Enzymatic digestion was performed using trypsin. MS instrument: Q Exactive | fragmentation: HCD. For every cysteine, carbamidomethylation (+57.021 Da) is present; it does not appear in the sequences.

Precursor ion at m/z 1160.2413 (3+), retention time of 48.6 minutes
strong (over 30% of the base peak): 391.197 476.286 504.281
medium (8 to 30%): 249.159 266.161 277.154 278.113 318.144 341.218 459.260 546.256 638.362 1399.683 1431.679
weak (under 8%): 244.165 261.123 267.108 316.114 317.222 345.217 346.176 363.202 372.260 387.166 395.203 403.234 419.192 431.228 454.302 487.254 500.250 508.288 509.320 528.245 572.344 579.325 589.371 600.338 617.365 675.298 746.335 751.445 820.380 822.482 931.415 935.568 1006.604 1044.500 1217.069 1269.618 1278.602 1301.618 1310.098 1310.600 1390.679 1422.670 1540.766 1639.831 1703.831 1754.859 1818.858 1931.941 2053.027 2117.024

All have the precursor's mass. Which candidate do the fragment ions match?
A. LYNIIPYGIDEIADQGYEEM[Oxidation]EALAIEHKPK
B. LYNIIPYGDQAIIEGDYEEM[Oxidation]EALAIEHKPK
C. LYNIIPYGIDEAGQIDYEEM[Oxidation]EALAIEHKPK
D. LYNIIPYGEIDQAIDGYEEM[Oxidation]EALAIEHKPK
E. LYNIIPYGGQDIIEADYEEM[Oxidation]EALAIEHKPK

Selected: C, LYNIIPYGIDEAGQIDYEEM[Oxidation]EALAIEHKPK. Matched b and y ions per candidate: 16 for A, 17 for B, 19 for C, 16 for D and 17 for E.

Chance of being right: 0.99
Assigned peaks: 391.20 [b3]; 504.28 [b4]; 476.29 [a4]; 277.15 [b2]; 278.11 [int YN]; 249.16 [a2]; 1431.68 [y25++]; 341.22 [int NII]; 1399.68 [y25-CH4SO++]; 546.26 [int PYGID]; 318.14 [int PYG]; 266.16 [int HK]; 638.36 [y5]; 822.48 [y7]; 509.32 [y4]; 617.37 [b5]; 403.23 [y7-NH3++]; 372.26 [y3]; 589.37 [a5]; 431.23 [int IPYG]; 261.12 [int PY]; 244.17 [y2]; 1818.86 [y15]; 1703.83 [y14]; 751.45 [y6]; 600.34 [b5-NH3]; 363.20 [a3]; 395.20 [int EHK]; 267.11 [int EH]; 1754.86 [y15-CH4SO]; 1006.60 [y9]; 675.30 [int PYGIDE]; 1639.83 [y14-CH4SO]; 935.57 [y8]; 508.29 [int IEHK]; 487.25 [b4-NH3]; 2117.02 [y18]; 1301.62 [y23++]; 1931.94 [y16]; 1422.67 [y25-H2O++]; 1540.77 [y13]; 316.11 [int DEA]; 2053.03 [y18-CH4SO]; 1269.62 [y23-CH4SO++]